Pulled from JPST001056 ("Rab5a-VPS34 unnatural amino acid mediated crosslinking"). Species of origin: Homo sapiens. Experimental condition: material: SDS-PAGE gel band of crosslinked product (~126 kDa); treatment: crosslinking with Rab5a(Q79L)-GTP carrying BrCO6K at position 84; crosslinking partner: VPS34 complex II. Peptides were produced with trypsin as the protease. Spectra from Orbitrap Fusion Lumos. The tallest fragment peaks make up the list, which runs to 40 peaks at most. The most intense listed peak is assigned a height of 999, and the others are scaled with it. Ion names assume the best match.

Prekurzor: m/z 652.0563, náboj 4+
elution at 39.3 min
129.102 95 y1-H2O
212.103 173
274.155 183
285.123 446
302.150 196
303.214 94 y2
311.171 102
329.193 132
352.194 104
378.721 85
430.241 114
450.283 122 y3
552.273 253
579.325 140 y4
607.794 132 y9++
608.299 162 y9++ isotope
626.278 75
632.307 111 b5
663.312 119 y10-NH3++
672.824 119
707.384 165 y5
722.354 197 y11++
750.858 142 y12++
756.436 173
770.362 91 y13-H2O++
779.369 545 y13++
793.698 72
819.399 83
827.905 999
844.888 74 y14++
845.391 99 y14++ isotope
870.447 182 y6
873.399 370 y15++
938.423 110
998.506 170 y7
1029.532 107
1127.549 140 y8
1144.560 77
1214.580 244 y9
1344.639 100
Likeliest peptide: LNKEM[+15.9949]VEGMGGTQSEQYQEFRK 99%
Formula: C109H173N31O39S2
Calculated monoisotopic mass: 2604.1948 Da
Mass error: +0.5 ppm
Bond coverage: 14 of 21
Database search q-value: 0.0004
Neutral mass: 2604.196 Da
Stretches of unproven order: L1-M5, V6-E7, T12-Q13, R21-K22